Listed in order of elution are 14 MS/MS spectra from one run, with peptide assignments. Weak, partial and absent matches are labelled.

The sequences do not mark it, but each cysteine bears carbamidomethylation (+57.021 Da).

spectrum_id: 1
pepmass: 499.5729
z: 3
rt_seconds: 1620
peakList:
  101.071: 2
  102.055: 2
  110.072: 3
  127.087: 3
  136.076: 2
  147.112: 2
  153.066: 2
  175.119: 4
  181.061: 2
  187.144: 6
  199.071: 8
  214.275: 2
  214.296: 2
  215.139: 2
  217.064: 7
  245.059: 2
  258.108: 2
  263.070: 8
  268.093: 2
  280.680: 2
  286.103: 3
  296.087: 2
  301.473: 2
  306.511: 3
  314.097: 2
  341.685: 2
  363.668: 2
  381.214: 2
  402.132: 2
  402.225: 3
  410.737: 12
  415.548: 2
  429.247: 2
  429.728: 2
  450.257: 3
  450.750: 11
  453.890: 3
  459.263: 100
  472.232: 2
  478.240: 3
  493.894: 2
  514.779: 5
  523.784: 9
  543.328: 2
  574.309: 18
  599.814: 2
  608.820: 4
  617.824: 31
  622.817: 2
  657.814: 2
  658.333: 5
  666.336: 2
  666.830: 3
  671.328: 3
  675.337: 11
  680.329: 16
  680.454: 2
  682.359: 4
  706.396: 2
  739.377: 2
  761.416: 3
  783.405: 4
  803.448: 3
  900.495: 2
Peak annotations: no ion series assigned
Rank 1: not identified

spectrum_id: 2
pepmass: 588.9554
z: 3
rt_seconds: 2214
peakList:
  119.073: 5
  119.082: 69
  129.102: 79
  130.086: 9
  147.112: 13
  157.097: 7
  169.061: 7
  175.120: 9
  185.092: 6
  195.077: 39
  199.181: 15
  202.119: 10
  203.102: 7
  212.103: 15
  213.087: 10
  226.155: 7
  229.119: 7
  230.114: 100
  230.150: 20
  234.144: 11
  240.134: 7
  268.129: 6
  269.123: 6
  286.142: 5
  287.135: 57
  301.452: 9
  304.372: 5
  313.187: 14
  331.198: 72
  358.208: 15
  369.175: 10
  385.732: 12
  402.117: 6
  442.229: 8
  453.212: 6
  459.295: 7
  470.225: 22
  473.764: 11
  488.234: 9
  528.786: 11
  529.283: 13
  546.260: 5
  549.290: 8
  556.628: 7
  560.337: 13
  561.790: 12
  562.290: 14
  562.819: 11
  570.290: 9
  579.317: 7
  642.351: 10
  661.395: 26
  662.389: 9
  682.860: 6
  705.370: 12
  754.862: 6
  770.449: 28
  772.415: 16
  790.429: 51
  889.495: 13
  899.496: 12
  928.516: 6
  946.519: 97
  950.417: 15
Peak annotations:
y1-H2O 129.10
y3 331.20
y4++ 230.15
y3-H2O 313.19
y1 147.11
y2 234.14
y1-NH3 130.09
y3-H2O++ 157.10
y4 459.30
y17+++ 546.26
Rank 1: KCSPGSGSISNSSGKPSK (tentative)

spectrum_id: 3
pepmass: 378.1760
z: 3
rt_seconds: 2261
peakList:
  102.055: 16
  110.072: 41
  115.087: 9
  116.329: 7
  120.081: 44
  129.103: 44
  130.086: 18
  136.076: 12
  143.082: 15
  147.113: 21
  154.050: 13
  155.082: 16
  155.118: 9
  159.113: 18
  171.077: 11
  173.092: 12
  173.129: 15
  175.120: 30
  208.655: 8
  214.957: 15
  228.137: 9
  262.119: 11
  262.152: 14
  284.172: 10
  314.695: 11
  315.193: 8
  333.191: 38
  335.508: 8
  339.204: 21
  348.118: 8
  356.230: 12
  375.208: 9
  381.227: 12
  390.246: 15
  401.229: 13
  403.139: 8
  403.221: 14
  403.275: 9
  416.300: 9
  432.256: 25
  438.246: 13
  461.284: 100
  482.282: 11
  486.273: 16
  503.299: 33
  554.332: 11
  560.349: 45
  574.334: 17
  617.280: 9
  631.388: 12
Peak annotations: no ion series assigned
Rank 1: none found

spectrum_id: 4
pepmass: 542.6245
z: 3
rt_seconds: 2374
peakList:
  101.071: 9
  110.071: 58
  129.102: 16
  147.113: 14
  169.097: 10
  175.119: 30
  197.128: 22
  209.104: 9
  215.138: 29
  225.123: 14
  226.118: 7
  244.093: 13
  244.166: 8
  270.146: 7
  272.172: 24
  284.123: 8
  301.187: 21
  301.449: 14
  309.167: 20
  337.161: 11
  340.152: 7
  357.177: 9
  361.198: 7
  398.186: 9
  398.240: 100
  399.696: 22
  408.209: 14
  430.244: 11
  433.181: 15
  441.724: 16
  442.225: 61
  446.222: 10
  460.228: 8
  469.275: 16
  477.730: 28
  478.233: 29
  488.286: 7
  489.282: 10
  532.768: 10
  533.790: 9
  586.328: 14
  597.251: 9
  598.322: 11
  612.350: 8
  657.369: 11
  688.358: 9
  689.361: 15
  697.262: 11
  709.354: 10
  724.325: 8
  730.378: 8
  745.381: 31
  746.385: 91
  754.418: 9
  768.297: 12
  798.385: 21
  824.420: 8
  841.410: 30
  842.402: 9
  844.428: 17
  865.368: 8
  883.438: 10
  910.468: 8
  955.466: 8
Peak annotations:
y1 175.12
b6 586.33
y4 430.24
y7 657.37
y8 754.42
y9-NH3 824.42
Rank 1: KSTTAPGAASPAGVAPSR (leaning)
Likely also present: ELDQEAPPGK, charge 2, m/z 542.27; its peaks: y1 147.11, y3 301.19, y4 398.24, y5 469.28, y6 598.32, y8 841.41

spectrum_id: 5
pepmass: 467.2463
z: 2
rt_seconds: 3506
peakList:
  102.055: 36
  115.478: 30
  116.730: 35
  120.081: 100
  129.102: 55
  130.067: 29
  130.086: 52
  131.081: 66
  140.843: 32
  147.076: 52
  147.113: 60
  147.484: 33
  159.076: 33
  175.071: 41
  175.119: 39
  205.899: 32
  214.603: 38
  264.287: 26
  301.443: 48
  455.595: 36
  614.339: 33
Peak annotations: no ion series assigned
Rank 1: unidentified

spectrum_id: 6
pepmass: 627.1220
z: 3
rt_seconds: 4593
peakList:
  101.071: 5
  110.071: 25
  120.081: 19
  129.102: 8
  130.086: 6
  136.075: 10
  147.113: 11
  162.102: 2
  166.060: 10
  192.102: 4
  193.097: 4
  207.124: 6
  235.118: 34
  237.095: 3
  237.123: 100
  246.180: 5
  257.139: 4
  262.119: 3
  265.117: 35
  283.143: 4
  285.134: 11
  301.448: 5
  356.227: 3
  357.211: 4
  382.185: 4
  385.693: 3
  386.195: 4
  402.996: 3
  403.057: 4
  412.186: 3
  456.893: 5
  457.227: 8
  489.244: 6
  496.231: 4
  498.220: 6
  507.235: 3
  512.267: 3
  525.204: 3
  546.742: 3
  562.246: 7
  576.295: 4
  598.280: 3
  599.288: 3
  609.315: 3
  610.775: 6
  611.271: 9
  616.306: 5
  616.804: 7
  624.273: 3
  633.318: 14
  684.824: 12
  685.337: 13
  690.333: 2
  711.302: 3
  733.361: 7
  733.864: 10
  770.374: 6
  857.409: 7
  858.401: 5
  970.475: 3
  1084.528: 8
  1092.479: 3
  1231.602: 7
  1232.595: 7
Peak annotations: no ion series assigned
Rank 1: no peptide assigned

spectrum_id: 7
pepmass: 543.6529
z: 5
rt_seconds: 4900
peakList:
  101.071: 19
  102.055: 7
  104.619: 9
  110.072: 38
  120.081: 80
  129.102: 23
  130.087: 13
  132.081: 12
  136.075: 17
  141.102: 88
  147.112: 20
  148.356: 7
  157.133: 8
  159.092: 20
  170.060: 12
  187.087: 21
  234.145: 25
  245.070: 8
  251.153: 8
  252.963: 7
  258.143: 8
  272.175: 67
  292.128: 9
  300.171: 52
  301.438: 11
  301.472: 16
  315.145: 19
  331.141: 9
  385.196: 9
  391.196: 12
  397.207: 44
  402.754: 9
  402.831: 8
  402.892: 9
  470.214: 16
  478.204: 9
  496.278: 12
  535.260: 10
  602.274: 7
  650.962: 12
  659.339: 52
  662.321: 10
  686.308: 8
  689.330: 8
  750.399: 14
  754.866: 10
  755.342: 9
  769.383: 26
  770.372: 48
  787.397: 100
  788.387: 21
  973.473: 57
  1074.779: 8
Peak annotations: no ion series assigned
Rank 1: none found
Some peaks fit a peptide that may have been co-isolated: IWQYVYSK, charge 2, m/z 543.78; its peaks: y1 147.11, y2 234.15, b2 300.17, y3 397.21, y4 496.28, y5 659.34, y6 787.40, y7 973.47

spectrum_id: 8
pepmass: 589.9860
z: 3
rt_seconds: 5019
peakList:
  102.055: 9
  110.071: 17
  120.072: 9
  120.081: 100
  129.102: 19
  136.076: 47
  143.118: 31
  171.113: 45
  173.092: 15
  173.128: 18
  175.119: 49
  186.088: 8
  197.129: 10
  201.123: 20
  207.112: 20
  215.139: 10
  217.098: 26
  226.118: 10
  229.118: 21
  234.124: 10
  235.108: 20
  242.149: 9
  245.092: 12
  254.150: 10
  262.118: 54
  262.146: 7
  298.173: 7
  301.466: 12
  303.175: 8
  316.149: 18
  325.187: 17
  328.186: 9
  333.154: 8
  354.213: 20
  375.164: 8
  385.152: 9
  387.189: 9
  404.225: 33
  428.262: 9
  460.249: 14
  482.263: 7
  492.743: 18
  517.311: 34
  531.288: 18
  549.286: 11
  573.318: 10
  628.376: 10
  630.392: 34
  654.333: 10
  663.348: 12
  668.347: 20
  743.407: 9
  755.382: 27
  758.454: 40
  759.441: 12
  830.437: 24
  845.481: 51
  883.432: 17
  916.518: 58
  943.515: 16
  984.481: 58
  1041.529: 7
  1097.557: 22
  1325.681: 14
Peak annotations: no ion series assigned
Rank 1: unknown
Some peaks fit a peptide that may have been co-isolated: FNASQLITQR, charge 2, m/z 589.32; its peaks: y1 175.12, b2 262.12, y2 303.18, b3 333.15, y3 404.23, y4 517.31, y5 630.39, y6 758.45, y7 845.48, y8 916.52

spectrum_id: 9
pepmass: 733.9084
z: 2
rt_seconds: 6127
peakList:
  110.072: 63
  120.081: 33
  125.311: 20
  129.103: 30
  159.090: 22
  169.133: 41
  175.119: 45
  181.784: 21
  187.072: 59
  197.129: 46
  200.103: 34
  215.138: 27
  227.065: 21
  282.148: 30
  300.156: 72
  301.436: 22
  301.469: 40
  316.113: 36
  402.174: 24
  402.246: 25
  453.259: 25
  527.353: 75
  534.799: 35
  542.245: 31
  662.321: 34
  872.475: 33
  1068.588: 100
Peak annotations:
y10 1068.59
y5 527.35
b3 300.16
b2 187.07
y10++ 534.80
y8 872.48
int PVTED 542.25
b3-H2O 282.15
y1-H2O 129.10
Rank 1: EGLVPVTEDPVAIK (fairly confident)

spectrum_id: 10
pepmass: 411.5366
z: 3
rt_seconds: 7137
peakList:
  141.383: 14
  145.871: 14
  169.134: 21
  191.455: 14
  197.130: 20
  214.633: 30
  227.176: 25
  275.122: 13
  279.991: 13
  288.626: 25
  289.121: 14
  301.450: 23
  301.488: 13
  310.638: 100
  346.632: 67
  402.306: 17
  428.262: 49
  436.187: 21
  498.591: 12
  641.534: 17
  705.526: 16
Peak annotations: no ion series assigned
Rank 1: none found

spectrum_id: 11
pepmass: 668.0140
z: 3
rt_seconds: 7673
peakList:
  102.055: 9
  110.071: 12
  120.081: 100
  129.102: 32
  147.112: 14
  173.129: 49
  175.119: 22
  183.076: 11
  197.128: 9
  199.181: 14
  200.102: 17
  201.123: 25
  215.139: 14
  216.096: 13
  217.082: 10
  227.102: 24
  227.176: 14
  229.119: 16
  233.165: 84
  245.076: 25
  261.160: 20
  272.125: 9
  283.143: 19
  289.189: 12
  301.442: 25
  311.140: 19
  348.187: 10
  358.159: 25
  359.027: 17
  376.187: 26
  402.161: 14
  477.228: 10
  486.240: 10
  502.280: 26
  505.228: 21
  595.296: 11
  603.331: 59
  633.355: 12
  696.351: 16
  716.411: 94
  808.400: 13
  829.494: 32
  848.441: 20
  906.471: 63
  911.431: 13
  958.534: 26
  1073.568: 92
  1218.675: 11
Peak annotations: no ion series assigned
Rank 1: unassigned

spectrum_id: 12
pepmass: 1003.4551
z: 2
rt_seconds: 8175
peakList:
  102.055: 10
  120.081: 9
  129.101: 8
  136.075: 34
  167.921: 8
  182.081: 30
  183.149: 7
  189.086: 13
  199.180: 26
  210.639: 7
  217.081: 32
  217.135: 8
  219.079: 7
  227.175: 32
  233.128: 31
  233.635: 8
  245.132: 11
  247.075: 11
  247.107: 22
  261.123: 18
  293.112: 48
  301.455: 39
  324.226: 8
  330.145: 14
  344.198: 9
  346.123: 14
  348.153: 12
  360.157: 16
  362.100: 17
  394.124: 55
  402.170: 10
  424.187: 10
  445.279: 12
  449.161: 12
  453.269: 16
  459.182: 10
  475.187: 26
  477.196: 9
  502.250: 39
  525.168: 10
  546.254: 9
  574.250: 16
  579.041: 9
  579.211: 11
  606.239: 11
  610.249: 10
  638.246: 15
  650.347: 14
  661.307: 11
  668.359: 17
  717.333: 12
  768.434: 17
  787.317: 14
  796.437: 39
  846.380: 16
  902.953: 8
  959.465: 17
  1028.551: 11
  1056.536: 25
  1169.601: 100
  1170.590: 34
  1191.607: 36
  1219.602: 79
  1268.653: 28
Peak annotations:
b10 1219.60
y2-H2O 293.11
b7 796.44
imm Y 136.08
b2 227.18
y1 182.08
a2 199.18
b9 1056.54
a7 768.43
int PYS-H2O 330.15
int SEE 346.12
y6 787.32
b4 445.28
int PYS 348.15
int PYSEE 606.24
a9 1028.55
imm E 102.06
int PYY 424.19
imm F 120.08
int PYSE 477.20
Rank 1: LLFAVDHPYYPYSEEY (leaning)

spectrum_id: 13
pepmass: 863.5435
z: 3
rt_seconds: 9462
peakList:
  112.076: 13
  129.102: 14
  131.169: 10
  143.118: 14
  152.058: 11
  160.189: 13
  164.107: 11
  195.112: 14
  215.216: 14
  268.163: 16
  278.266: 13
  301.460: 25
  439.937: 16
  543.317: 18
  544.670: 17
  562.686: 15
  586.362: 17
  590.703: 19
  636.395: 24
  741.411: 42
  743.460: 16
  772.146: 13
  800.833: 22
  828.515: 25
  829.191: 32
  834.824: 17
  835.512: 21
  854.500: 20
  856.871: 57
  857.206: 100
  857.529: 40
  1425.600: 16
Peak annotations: no ion series assigned
Rank 1: unassigned

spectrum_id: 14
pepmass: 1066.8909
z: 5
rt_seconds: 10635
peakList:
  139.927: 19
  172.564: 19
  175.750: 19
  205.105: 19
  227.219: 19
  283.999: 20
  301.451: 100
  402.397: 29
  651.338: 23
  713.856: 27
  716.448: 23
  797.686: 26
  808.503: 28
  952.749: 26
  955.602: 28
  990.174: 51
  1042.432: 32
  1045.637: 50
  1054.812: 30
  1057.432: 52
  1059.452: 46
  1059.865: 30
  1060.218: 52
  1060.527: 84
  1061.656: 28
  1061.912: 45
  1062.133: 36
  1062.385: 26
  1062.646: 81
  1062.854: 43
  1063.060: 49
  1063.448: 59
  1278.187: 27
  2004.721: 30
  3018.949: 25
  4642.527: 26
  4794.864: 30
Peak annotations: no ion series assigned
Rank 1: no reliable match

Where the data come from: organism=Sus scrofa domesticus. Digestion protease: trypsin. Note that the data were acquired on Q Exactive HF with HCD fragmentation.